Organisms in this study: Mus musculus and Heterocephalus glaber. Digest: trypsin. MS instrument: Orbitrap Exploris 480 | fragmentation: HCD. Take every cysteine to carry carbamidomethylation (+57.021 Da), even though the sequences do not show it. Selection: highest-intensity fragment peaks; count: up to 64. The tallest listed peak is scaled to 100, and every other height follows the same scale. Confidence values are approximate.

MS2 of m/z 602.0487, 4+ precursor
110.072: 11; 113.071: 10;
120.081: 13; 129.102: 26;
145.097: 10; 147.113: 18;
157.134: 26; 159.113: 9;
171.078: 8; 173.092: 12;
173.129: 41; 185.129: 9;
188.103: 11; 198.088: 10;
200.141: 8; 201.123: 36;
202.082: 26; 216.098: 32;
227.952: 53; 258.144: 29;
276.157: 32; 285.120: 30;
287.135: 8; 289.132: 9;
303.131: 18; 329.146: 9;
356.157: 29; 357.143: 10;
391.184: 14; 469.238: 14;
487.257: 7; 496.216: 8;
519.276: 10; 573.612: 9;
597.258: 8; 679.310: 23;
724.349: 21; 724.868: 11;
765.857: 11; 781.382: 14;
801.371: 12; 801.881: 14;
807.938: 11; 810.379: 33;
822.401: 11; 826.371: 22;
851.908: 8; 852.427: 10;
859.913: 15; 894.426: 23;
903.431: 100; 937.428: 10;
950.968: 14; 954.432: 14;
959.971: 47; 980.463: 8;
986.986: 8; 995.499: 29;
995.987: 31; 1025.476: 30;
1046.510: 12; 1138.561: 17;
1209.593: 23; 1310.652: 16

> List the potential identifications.
ISNTAISVGDHTALAQFCKDEK (0.99)

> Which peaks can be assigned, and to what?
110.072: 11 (H immonium); 113.071: 10 (unknown);
120.081: 13 (F immonium); 129.102: 26 (y1-H2O);
145.097: 10 (internal TA-CO); 147.113: 18 (y1);
157.134: 26 (internal AI-CO); 159.113: 9 (unknown);
171.078: 8 (unknown); 173.092: 12 (internal TA);
173.129: 41 (a2); 185.129: 9 (internal AI);
188.103: 11 (internal NT-CO); 198.088: 10 (internal NT-H2O);
200.141: 8 (unknown); 201.123: 36 (b2);
202.082: 26 (internal SN); 216.098: 32 (internal NT);
227.952: 53 (unknown); 258.144: 29 (y2-H2O);
276.157: 32 (y2); 285.120: 30 (internal SNT-H2O);
287.135: 8 (internal NTA); 289.132: 9 (internal CK);
303.131: 18 (internal SNT); 329.146: 9 (unknown);
356.157: 29 (unknown); 357.143: 10 (unknown);
391.184: 14 (y3); 469.238: 14 (b5-H2O);
487.257: 7 (b5); 496.216: 8 (unknown);
519.276: 10 (y4); 573.612: 9 (y15^3);
597.258: 8 (unknown); 679.310: 23 (y5);
724.349: 21 (y12^2); 724.868: 11 (unknown);
765.857: 11 (unknown); 781.382: 14 (unknown);
801.371: 12 (y14-H2O^2); 801.881: 14 (unknown);
807.938: 11 (unknown); 810.379: 33 (y14^2);
822.401: 11 (unknown); 826.371: 22 (y6);
851.908: 8 (unknown); 852.427: 10 (unknown);
859.913: 15 (y15^2); 894.426: 23 (y16-H2O^2);
903.431: 100 (y16^2); 937.428: 10 (unknown);
950.968: 14 (y17-H2O^2); 954.432: 14 (y7);
959.971: 47 (y17^2); 980.463: 8 (unknown);
986.986: 8 (y18-NH3^2); 995.499: 29 (y18^2);
995.987: 31 (unknown); 1025.476: 30 (y8);
1046.510: 12 (unknown); 1138.561: 17 (y9);
1209.593: 23 (y10); 1310.652: 16 (y11)

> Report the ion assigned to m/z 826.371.
The identity of the m/z 826.371 peak is y6: the last 6 residues (FCKDEK), charge 1+.

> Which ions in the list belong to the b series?
b2 and b5.